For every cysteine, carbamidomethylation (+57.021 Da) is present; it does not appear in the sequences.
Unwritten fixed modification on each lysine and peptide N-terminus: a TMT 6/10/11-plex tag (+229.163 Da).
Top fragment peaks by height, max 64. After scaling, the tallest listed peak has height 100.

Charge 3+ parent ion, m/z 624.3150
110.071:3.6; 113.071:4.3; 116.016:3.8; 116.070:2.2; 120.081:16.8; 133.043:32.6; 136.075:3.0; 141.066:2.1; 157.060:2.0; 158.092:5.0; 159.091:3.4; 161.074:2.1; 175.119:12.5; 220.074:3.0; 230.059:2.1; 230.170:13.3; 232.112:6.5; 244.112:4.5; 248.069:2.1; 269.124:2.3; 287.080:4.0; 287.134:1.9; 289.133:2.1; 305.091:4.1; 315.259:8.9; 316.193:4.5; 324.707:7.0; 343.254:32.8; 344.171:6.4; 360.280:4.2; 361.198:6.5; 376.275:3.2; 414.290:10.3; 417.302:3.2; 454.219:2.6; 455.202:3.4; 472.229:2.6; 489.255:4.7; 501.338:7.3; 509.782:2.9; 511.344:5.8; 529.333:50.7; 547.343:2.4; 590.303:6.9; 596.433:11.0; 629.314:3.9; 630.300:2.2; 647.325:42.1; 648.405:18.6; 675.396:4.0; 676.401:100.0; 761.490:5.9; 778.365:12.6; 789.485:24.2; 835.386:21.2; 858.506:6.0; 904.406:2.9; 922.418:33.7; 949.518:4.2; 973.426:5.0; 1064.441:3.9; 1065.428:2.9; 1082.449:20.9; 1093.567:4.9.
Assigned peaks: {"676.401": "b3", "529.333": "b2", "647.325": "y5", "922.418": "y8", "343.254": "b1", "133.043": "imm(C(cam))", "789.485": "b4", "835.386": "y7", "1082.449": "y9", "648.405": "a3", "120.081": "imm(F)", "230.170": "intact tag", "778.365": "y6", "175.119": "y1", "315.259": "a1", "501.338": "a2", "590.303": "y4", "361.198": "y2", "344.171": "y2-NH3", "761.490": "a4", "158.092": "y1-NH3", "1093.567": "b7", "489.255": "y3", "949.518": "b5", "305.091": "internal-CSG", "287.080": "internal-CSG-H2O", "1064.441": "y9-H2O", "629.314": "y5-H2O", "159.091": "imm(W)", "220.074": "internal-CS-CO", "904.406": "y8-H2O", "1065.428": "y9-NH3", "472.229": "y3-NH3", "269.124": "internal-GTQ-H2O", "630.300": "y5-NH3", "248.069": "internal-CS", "230.059": "internal-CS-H2O", "287.134": "internal-GTQ"}
Candidates: {"LWFICSGMGTQWR": "very strong"}
Molecular formula: C83[13C]4H128N21[15N]O20S2
Calculated mass: 1869.9221 Da
Precursor mass error: +0.6 ppm
Intensity explained: 83%
Bond coverage: 12 of 12
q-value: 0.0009
Observed mass: 1869.923 Da

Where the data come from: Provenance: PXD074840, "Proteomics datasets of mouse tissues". The sample was obtained from Mus musculus. Recorded for this sample: strain: C57BL/6N; sex: male and female mixed in TMT set. The protease here was trypsin. How were the spectra acquired? On Orbitrap Exploris 240, using HCD.